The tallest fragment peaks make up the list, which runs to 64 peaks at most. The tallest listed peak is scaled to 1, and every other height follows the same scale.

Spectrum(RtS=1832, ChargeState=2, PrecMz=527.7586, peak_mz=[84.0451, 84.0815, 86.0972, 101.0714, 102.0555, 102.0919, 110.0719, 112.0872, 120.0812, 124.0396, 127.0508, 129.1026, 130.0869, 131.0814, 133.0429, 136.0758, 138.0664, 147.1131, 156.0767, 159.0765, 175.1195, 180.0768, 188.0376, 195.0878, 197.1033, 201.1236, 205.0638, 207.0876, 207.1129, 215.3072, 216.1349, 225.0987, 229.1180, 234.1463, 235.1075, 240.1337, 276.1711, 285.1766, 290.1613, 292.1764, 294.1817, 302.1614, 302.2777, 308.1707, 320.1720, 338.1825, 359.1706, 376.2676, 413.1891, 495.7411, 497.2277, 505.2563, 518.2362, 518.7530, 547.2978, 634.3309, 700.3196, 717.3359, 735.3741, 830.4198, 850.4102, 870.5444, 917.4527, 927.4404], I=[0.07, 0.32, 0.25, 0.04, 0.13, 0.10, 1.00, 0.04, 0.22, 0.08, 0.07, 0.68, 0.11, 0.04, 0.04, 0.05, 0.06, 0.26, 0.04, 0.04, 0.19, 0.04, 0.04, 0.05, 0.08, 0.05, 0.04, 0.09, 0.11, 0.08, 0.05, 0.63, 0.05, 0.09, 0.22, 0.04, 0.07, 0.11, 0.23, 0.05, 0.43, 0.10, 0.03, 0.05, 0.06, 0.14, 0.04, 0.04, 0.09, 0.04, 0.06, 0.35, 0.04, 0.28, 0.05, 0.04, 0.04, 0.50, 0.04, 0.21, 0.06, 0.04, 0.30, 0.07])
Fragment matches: 86.0972 imm(L/I), 110.0719 imm(H), 112.0872 imm(R-NH3), 133.0429 imm(C(cam)), 175.1195 y1, 197.1033 a2, 201.1236 internal SL, 207.0876 b2-H2O, 225.0987 b2, 320.1720 b3-H2O, 338.1825 b3, 359.1706 y6^2, 505.2563 y4, 518.7530 precursor-H2O^2, 717.3359 y6, 830.4198 y7, 917.4527 y8
Putative IDs:
#1 HSLPDGLC(cam)R (confidence 0.99)
Calculated monoisotopic mass: 1053.5026 Da
Precursor error: +0.1 ppm
Matched intensity: 47%
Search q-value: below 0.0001
Species: Ectocarpus siliculosus
Order not fixed by the main ion series: P4-D5, G6-C8

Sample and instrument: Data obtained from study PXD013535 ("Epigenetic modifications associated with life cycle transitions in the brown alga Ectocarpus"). The sample material stems from Ectocarpus siliculosus. Recorded for this sample: strain: Ec32; material: histones from isolated nuclei; extract: acid-extracted histones, SDS-PAGE gel band, protease digest. Digestion enzyme: trypsin. Precursors were fragmented using HCD; instrument: Q Exactive HF-X.